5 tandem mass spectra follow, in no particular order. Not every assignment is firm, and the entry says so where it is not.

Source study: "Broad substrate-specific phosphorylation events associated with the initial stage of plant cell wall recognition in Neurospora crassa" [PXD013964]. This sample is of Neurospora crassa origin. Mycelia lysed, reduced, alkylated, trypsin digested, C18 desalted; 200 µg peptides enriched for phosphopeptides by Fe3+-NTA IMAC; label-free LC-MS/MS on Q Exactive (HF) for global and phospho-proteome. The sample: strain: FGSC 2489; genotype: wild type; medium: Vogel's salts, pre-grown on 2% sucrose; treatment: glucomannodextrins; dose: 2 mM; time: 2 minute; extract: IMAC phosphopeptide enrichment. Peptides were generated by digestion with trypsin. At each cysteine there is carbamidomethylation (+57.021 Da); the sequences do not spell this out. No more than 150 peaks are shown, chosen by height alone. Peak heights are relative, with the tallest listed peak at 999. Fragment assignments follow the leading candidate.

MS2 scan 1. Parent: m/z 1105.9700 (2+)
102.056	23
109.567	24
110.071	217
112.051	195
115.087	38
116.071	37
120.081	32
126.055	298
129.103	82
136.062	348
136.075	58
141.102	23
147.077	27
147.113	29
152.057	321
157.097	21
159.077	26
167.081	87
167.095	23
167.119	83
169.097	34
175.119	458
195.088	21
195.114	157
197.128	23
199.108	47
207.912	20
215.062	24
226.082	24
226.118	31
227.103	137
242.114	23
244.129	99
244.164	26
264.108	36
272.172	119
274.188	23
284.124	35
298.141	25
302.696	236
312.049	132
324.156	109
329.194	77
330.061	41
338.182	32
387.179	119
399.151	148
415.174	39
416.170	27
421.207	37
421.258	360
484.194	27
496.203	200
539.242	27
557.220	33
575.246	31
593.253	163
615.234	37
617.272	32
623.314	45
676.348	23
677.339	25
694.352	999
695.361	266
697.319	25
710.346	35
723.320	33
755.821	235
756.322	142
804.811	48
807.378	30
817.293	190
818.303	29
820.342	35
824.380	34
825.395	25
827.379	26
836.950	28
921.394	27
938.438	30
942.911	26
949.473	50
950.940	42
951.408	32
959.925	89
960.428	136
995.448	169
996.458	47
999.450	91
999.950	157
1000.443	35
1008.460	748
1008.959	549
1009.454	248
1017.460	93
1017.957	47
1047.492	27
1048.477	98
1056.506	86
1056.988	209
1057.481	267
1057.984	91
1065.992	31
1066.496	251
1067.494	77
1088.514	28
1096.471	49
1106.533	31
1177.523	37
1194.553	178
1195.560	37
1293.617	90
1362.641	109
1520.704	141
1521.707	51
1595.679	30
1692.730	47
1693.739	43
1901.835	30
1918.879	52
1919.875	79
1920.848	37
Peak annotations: y1 (175.119) | y2 (274.188) | y3 (421.258) | y5 (623.314) | y6 (710.346) | y7 (824.380) | y8 (938.438) | y9 (995.448) | y10 (1066.496) | y11 (1194.553) | y12 (1293.617) | b2 (195.114) | b4 (421.207) | b6 (593.253) | y7-17 (807.378) | y8-17 (921.394) | y10-18 (1048.477) | y11-17 (1177.523) | y13-98 (1362.641) | y15-98 (1520.704) | y19-98 (1918.879) | y19-98(2+) (959.925) | y20-98(2+) (1008.460) | b6-18 (575.246) | b9-98 (820.342) | b11-98 (1047.492) | b18-98 (1692.730) | a2 (167.119) | prec-98(2+) (1056.988) | internal PEG (284.124) | internal PPE (324.156) | internal PEGD (399.151) | internal PPEGD (496.203) | internal PEGDSA (557.220) | E immonium (102.056) | F immonium (120.081) | y19-98(2+) M+1 (960.428) | y9 M+1 (996.458) | y20-98(2+) M+1 (1008.959) | y20-98(2+) M+2 (1009.454) | prec-98(2+) M+1 (1057.481) | prec-98(2+) M+2 (1057.984) | y10 M+1 (1067.494) | y11 M+1 (1195.560) | y15-98 M+1 (1521.707) | b18-98 M+1 (1693.739) | y19-98 M+1 (1919.875)
Top hit: PPPEGDSAS[Phospho]VQAGNNSSDFVR - probable; PPPEGDS[Phospho]ASVQAGNNSSDFVR - unlikely
Positional isomers that this scan does not fully resolve.
Mods: phosphorylation on S9; Calculated monoisotopic mass: 2209.9277 Da; Bond coverage: 14 of 20; Organism: Neurospora crassa; Stretches of unproven order: P3-E4, G5-D6, S7-S9, S17-D18

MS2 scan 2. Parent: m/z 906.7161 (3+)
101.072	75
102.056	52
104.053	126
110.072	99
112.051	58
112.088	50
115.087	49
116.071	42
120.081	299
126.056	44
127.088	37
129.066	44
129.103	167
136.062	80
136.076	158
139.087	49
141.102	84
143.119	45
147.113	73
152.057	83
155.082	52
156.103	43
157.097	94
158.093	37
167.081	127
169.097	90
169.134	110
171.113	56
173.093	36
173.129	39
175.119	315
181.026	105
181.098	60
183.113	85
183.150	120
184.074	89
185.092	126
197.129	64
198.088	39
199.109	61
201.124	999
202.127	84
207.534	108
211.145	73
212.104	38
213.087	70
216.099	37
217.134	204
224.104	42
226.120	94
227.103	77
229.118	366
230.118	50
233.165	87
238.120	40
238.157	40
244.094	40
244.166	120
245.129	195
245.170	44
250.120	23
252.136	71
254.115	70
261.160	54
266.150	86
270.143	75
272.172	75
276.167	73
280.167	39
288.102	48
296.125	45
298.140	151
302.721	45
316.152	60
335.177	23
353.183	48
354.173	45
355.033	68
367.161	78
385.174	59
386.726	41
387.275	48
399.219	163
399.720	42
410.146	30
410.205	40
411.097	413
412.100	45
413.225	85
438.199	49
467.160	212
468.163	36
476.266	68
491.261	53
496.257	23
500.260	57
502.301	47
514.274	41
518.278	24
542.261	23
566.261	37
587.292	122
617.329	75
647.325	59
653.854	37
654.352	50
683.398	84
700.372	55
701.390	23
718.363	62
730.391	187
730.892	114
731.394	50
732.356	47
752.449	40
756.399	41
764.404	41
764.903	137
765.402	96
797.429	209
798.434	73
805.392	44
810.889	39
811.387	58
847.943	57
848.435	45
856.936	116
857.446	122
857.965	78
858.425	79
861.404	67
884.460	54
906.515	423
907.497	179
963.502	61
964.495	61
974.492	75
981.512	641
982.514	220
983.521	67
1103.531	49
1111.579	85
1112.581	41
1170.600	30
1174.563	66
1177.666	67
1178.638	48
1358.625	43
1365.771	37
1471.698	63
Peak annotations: y1 (175.119) | y2 (276.167) | y3 (413.225) | y4 (500.260) | y5 (587.292) | y6 (700.372) | y7 (797.429) | y7(2+) (399.219) | y8 (884.460) | y9 (981.512) | y9(2+) (491.261) | b2 (229.118) | b3 (316.152) | y1-17 (158.093) | y9-18 (963.502) | b3-18 (298.140) | b4-18 (385.174) | a2 (201.124) | internal DGA (244.094) | M immonium (104.053) | H immonium (110.072) | R-17 immonium (112.088) | F immonium (120.081) | Y immonium (136.076) | a2 M+1 (202.127) | y7(2+) M+1 (399.720) | y7 M+1 (798.434) | y9 M+1 (982.514) | y9 M+2 (983.521)
Top hit: DLSSMYDFDGAGDS[Phospho]PVPSPLSSHTR - likely

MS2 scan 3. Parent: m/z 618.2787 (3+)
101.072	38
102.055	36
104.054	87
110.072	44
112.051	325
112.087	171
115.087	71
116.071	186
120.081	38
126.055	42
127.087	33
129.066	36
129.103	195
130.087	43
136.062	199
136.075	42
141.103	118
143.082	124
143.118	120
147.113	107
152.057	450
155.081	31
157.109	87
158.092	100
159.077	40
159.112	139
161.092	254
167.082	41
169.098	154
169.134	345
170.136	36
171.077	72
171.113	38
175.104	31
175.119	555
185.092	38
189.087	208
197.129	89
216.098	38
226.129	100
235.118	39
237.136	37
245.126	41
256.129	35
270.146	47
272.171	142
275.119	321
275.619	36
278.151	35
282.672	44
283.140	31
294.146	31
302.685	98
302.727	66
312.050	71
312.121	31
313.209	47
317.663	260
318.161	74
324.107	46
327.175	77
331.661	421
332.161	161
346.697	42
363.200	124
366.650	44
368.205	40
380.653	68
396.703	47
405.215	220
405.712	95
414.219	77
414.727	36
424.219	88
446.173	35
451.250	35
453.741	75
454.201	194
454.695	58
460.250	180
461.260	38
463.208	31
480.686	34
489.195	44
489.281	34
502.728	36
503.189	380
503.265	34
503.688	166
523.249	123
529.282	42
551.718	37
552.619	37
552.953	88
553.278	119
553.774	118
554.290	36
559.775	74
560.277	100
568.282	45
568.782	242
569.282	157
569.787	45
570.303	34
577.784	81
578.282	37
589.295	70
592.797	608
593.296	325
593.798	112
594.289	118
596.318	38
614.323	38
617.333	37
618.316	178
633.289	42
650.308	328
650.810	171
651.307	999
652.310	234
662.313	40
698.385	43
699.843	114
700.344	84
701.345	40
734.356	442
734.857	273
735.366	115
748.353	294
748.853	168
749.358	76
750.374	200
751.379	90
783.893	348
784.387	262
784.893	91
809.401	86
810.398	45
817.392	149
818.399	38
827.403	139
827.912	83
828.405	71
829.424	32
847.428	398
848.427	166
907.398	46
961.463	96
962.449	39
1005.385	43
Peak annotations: y1 (175.119) | y3 (363.200) | y5 (589.295) | y7 (817.392) | y11(2+) (592.797) | y12(2+) (650.308) | y13(2+) (699.843) | b2 (189.087) | y1-18 (157.109) | y1-17 (158.092) | y14-98(2+) (734.356) | y15-98(2+) (783.893) | y16-98(2+) (827.403) | b2-18 (171.077) | b3-18 (270.146) | a2 (161.092) | internal GGPR (368.205) | E immonium (102.055) | M immonium (104.054) | R-17 immonium (112.087) | y11(2+) M+1 (593.296) | y11(2+) M+2 (593.798) | y12(2+) M+1 (650.810) | y13(2+) M+1 (700.344) | y14-98(2+) M+1 (734.857) | y7 M+1 (818.399) | y16-98(2+) M+1 (827.912)
Top hit: TSVS[Phospho]VDGGPRPMPESTR - confident
Mods: phosphorylation on S4; Calculated monoisotopic mass: 1851.8186 Da; Bond coverage: 8 of 16; Organism: Neurospora crassa; Stretches of unproven order: T1-S2, V3-S4, G7-R10, P11-M12, P13-E14, S15-T16

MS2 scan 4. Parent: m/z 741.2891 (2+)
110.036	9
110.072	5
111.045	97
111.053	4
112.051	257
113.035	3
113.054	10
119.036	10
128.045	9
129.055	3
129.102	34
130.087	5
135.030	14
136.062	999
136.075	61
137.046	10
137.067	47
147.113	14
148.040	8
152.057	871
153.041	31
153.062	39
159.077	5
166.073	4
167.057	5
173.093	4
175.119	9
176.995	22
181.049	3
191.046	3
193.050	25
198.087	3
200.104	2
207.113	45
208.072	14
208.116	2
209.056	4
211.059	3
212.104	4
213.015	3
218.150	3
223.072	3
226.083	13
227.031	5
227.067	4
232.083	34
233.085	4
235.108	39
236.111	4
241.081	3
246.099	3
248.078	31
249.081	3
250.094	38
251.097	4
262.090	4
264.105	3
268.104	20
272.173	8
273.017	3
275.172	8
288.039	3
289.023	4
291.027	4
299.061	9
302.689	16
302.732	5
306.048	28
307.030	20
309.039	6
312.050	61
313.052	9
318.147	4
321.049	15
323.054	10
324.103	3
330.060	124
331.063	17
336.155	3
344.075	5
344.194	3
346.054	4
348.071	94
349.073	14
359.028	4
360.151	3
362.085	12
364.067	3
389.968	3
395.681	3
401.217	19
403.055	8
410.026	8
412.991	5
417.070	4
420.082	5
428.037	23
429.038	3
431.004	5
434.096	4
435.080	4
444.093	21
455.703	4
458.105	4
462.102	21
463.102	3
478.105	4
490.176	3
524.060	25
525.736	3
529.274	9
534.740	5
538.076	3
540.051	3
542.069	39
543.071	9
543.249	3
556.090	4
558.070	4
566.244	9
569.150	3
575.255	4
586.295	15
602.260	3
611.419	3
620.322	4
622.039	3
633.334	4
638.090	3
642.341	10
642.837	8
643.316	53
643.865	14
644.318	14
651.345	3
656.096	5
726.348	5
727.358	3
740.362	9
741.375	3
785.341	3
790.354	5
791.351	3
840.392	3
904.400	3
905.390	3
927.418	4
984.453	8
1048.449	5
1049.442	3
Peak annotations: y1 (147.113) | y2 (218.150) | y3 (275.172) | b2 (235.108) | b3 (336.155) | y1-18 (129.102) | y1-17 (130.087) | y4-98 (344.194) | y5-98 (401.217) | y7-98 (529.274) | y8-98 (586.295) | y9-98 (643.316) | y10-98 (790.354) | y10-98(2+) (395.681) | y11-98 (904.400) | y13-98 (1048.449) | y14-98(2+) (575.255) | b3-18 (318.147) | a2 (207.113) | Y immonium (136.075) | a2 M+1 (208.116) | b2 M+1 (236.111) | y9-98 M+1 (644.318) | y10-98 M+1 (791.351)
Top hit: YATGSNM[Oxidation]GGGAGS[Phospho]GAK - probable
Mods: oxidation on M7 and phosphorylation on S13; Calculated monoisotopic mass: 1480.5654 Da; Bond coverage: 5 of 15; Organism: Neurospora crassa; Stretches of unproven order: Y1-A2, G4-S13

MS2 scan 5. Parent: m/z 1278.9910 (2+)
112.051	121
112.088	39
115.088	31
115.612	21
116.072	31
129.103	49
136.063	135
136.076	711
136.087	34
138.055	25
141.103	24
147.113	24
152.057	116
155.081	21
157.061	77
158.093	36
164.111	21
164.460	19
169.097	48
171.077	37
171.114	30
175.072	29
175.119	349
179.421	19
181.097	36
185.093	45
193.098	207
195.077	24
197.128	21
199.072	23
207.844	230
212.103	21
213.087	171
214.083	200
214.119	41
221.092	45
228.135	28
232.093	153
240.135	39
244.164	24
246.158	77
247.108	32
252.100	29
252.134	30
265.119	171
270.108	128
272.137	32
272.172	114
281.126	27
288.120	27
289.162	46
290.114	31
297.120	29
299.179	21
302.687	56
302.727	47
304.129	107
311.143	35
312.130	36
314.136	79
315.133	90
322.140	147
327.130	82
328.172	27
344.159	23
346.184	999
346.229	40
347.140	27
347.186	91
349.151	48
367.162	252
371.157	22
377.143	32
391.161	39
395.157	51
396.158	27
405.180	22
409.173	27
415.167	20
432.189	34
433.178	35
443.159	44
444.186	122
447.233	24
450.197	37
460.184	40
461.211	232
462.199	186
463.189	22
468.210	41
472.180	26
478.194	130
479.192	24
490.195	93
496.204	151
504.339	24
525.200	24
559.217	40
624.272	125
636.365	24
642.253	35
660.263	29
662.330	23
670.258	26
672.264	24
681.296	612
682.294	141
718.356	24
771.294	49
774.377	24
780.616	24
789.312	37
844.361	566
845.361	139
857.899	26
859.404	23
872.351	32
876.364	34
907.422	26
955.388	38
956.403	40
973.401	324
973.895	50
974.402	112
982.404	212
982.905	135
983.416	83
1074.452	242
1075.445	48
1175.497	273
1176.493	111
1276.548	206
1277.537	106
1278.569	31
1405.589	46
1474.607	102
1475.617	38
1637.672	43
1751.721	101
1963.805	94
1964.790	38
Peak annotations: y1 (175.119) | y2 (289.162) | y3 (346.184) | y4 (461.211) | y5 (624.272) | y6 (681.296) | y7 (844.361) | y8 (973.401) | y9 (1074.452) | y10 (1175.497) | y11 (1276.548) | y12 (1405.589) | b2 (175.072) | b3 (232.093) | b4 (395.157) | b5 (496.204) | y1-17 (158.093) | y2-17 (272.137) | y3-18 (328.172) | y4-17 (444.186) | y8-18 (955.388) | y13-98 (1474.607) | y14-98 (1637.672) | y16-98 (1751.721) | y16-98(2+) (876.364) | y18-98 (1963.805) | y18-98(2+) (982.404) | b2-18 (157.061) | b3-18 (214.083) | b4-18 (377.143) | b5-18 (478.194) | a4 (367.162) | a5 (468.210) | internal PD-28 (185.093) | internal GY-28 (193.098) | internal PD (213.087) | internal GY (221.092) | internal YT-18 (247.108) | internal YT (265.119) | internal PDG (270.108) | internal GYT-18 (304.129) | internal TPD (314.136) | internal GYT (322.140) | internal PDGG (327.130) | internal TPDG (371.157) | internal SGYT (409.173) | internal PDGGY (490.195) | R-17 immonium (112.088) | Y immonium (136.076) | y3 M+1 (347.186) | b4 M+1 (396.158) | y6 M+1 (682.294) | y7 M+1 (845.361) | y8 M+1 (974.402) | y18-98(2+) M+1 (982.905) | y10 M+1 (1176.493) | y13-98 M+1 (1475.617)
Top hit: SSGYTPDGGYS[Phospho]ETTTEYGYDGNR - confident
Mods: phosphorylation on S11; Calculated monoisotopic mass: 2555.9602 Da; Bond coverage: 16 of 22; Organism: Neurospora crassa; Stretches of unproven order: P6-S11